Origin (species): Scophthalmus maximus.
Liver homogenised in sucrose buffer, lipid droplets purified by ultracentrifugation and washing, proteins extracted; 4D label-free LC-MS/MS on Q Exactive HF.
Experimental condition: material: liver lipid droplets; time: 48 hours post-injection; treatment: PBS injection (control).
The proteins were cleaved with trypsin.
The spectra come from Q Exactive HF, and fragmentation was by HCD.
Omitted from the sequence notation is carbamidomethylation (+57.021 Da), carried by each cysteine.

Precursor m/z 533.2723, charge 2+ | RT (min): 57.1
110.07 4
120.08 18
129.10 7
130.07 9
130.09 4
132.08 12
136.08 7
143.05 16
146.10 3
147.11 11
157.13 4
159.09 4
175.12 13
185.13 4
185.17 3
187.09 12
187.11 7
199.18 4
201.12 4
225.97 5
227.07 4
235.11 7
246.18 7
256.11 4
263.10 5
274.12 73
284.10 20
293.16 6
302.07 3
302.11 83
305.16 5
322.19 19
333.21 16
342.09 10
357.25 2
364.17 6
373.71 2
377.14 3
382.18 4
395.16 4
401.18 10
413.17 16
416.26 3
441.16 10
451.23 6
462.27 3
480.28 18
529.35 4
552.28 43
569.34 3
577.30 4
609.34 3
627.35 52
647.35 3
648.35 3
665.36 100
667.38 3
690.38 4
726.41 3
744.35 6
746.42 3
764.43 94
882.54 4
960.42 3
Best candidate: DWVLTEFR (confidence 99%)
Theoretical neutral mass: 1064.5291 Da | Mass error: +0.9 ppm | Intensity explained: 60% | Bonds covered: 6 of 7 | Order taken from the database: D1-W2
Peak assignments: 120.08: F immonium, 159.09: W immonium, 175.12: y1, 274.12: a2, 284.10: b2-H2O, 302.11: b2, 305.16: y2-NH3, 322.19: y2, 373.71: y6-H2O 2+, 401.18: b3, 451.23: y3, 552.28: y4, 647.35: y5-H2O, 665.36: y5, 744.35: b6, 746.42: y6-H2O, 764.43: y6